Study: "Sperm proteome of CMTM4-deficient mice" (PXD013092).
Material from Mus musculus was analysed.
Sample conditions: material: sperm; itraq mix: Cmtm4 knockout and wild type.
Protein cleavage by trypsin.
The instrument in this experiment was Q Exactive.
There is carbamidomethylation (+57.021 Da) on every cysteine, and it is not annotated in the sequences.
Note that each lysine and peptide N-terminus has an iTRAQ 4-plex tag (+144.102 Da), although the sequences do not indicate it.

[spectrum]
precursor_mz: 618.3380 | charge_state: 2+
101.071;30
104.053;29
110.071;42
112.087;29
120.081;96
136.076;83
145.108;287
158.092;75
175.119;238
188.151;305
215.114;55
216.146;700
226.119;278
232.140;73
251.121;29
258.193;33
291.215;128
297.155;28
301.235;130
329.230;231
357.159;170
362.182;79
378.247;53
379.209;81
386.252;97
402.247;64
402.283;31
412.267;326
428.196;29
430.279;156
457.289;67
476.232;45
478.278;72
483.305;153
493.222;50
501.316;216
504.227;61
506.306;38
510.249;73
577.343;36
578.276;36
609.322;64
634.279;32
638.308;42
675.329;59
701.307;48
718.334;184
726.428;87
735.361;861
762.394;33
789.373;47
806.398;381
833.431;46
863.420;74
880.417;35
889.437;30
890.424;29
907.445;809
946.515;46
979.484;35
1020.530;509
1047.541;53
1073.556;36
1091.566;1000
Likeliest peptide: AITAPQMFGR, near certain, 99%
Theoretical neutral mass: 1234.6614 Da
Mass error: +0.0 ppm
Bonds covered: 9 of 9
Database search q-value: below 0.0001
Measured neutral mass: 1234.661 Da
Interpreted peaks: imm. Q = 101.071; imm. M = 104.053; imm. R-NH3 = 112.087; imm. F = 120.081; cleaved tag = 145.108; y_1-NH3 = 158.092; y_1 = 175.119; a_1 = 188.151; y_2-NH3 = 215.114; b_1 = 216.146; internal PQ = 226.119; y_2 = 232.140; internal APQ = 297.155; a_2 = 301.235; b_2 = 329.230; internal PQM = 357.159; y_3-NH3 = 362.182; y_3 = 379.209; a_3 = 402.283; b_3-H2O = 412.267; internal APQM = 428.196; b_3 = 430.279; b_4-H2O = 483.305; y_4-NH3 = 493.222; b_4 = 501.316; internal PQMF = 504.227; y_4 = 510.249; y_5 = 638.308; y_6-NH3 = 718.334; b_6 = 726.428; y_6 = 735.361; y_7-NH3 = 789.373; y_7 = 806.398; y_8-H2O = 889.437; y_8-NH3 = 890.424; y_8 = 907.445; y_9 = 1020.530